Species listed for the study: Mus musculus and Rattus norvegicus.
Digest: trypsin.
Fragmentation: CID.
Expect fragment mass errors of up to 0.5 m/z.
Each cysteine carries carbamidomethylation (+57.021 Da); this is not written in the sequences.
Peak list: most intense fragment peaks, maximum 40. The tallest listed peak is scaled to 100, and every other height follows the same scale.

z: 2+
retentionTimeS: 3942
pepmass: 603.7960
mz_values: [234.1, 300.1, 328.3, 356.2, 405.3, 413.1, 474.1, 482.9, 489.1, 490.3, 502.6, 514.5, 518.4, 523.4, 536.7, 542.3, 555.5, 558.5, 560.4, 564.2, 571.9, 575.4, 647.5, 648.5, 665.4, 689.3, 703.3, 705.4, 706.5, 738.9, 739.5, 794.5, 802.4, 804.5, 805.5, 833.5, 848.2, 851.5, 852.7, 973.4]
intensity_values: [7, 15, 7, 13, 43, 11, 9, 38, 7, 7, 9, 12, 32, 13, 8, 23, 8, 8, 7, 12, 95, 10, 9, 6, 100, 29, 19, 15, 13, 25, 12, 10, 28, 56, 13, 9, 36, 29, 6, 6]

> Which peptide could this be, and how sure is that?
  [Gln->pyro-Glu]-QMIGEFLGNSK	99%

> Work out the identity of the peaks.
234.1 y2+ | 328.3 a3+ | 356.2 b3+ | 405.3 y4+ | 413.1 b4+ | 482.9 y9++ | 518.4 y5+ | 542.3 b5+ | 647.5 y6-H2O+ | 665.4 y6+ | 689.3 b6+ | 794.5 y7+ | 802.4 b7+ | 833.5 y8-H2O+ | 851.5 y8+ | 973.4 b9+